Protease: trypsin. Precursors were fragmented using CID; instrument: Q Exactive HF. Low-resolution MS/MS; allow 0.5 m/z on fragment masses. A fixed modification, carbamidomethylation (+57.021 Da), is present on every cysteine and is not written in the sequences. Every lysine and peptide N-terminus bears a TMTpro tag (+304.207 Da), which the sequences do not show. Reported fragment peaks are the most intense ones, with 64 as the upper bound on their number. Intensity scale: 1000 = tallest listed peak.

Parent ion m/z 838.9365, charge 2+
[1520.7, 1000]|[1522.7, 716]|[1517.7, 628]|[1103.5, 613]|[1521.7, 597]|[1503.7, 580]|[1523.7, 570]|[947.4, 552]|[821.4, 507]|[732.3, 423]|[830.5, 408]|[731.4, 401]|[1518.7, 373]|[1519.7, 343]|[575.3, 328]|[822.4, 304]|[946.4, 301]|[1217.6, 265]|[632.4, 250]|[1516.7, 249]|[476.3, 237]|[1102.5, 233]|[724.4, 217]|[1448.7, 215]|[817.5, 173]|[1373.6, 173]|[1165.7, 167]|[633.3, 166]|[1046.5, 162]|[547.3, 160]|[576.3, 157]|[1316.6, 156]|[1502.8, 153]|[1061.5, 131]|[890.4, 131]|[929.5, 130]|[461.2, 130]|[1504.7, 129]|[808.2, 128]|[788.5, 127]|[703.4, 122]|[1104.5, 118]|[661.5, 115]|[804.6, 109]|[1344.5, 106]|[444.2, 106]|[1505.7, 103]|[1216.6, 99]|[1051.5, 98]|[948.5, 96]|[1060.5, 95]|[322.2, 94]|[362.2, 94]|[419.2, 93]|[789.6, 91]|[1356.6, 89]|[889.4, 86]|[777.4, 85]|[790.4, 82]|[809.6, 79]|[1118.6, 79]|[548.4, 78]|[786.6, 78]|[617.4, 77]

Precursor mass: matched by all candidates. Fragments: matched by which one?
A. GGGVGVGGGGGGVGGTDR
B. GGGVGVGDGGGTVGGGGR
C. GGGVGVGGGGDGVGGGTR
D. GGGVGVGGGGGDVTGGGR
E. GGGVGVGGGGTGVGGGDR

Result: E, GGGVGVGGGGTGVGGGDR. b and y ions matched to peaks: 12 for A, 11 for B, 12 for C, 12 for D and 15 for E.

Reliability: 99%
Matched peaks:
mz,ion
362.2,b1
419.2,b2
444.2,y5-NH3
461.2,y5
476.3,b3
547.3,a4
575.3,b4
576.3,b4 isotope
617.4,y7
632.4,b5
703.4,a6
731.4,b6
788.5,b7
817.5,a8
889.4,y11
946.4,y12
1060.5,b11
1102.5,y14
1216.6,b13
1502.8,b17